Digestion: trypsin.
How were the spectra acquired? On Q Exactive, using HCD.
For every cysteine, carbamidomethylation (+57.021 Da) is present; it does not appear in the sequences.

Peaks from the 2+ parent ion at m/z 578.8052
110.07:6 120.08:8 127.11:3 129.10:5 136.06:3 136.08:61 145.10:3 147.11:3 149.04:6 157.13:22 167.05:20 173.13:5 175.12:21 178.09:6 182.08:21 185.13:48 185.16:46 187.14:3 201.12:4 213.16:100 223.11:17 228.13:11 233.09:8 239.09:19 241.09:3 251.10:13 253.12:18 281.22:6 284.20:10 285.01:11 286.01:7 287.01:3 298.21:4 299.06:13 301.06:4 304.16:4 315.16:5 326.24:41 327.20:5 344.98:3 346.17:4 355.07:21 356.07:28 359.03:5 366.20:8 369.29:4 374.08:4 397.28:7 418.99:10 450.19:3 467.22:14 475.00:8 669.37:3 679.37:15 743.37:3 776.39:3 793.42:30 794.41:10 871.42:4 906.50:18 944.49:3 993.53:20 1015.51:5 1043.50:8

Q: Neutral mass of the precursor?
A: Evaluating 2 × (m/z − 1.00728) gives 1155.596 Da.

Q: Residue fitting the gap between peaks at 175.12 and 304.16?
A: The interval measures 129.04 and matches glutamate (E), residue mass 129.04.

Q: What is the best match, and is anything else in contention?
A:
#1 YSLNVLYER - confident

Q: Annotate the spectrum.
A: y1 = 175.12; y2 = 304.16; y3 = 467.22; y5 = 679.37; y6 = 793.42; y7 = 906.50; y8 = 993.53; b2 = 251.10; y3-NH3 = 450.19; y6-NH3 = 776.39; b2-H2O = 233.09; b3-H2O = 346.17; a2 = 223.11; internal SLN = 315.16; internal LNV = 327.20; imm. Y = 136.08

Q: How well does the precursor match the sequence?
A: The calculated m/z comes out at 578.8035, for an error of +3.0 ppm.